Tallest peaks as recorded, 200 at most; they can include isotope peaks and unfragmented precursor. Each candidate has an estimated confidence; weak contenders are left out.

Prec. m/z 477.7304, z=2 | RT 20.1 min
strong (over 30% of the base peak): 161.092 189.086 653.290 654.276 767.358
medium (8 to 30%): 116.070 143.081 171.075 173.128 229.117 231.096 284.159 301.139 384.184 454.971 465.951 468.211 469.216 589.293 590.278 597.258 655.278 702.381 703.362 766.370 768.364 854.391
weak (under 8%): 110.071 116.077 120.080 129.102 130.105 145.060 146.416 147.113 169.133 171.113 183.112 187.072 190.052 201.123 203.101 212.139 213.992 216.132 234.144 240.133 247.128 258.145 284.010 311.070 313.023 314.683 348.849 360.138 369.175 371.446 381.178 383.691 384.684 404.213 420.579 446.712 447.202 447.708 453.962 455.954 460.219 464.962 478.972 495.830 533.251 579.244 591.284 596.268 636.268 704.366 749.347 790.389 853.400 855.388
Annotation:
129.102: y1-H2O
130.105: y1-H2O isotope
147.113: y1
161.092: a2
171.075: b2-H2O
189.086: b2
216.132: y2-H2O
234.144: y2
240.133: internal SLG-H2O
258.145: internal SLG
284.159: b3-H2O
381.178: y3
383.691: y7++
404.213: y4-CH4SO
468.211: y4
469.216: y4 isotope
579.244: y5-NH3
589.293: y6-CH4SO
596.268: y5
636.268: y6-NH3
653.290: y6
749.347: y7-NH3
766.370: y7
853.400: y8
Possible peptides:
- TSLGQSM[Oxidation]SK	high, 99%
PTMs: oxidation on M7 | Chemical formula: C37H67N11O16S | Precursor error: -2.7 ppm | Cleavages seen: 8 of 8 | Species: Homo sapiens | Measured neutral mass: 953.446 Da

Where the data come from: The sample analysed here came from Homo sapiens. The peptides result from digestion with trypsin. The fragmentation method was HCD.